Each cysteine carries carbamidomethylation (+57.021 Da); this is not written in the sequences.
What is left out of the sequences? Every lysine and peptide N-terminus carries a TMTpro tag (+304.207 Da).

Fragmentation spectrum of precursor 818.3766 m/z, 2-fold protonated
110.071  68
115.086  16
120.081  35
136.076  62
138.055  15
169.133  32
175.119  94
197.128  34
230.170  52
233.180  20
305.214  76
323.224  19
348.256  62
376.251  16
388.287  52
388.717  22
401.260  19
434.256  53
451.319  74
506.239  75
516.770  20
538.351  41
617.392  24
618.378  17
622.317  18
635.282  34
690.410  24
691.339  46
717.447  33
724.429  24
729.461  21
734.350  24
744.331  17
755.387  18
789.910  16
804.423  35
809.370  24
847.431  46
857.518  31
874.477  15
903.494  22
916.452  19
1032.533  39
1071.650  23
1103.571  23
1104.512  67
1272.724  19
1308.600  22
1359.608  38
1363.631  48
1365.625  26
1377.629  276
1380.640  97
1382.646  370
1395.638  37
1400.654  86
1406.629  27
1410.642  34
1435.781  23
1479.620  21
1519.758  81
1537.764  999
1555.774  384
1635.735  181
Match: EGMS(+79.97)IVEAMER
Posterior probability: 99%
PTMs: phosphorylation on S4 | Calculated mass: 1634.7370 Da | Precursor error: +1.0 ppm | Backbone bonds with an ion: 7 of 10 | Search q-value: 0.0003 | Residues the ladder does not order: G2-M3, A8-E10
Ions assigned: 175.12: y1, 305.21: tag ion, 434.26: b1, 506.24: y4, 622.32: b3, 635.28: y5, 691.34: b4-98, 734.35: y6, 804.42: b5-98, 809.37: p-18^2, 847.43: y7, 903.49: b6-98, 916.45: y8-98, 1032.53: b7-98, 1103.57: b8-98, 1104.51: y10-98, 1635.74: p

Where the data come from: Biological source: Rattus norvegicus. Sample conditions: material: hippocampus; time: aged (70 weeks old at start); extract: phosphopeptide enrichment; tmt mix: ethanol gavage and water gavage rats; fraction: 5. The proteins had been digested by trypsin. The peptides were measured on Q Exactive HF.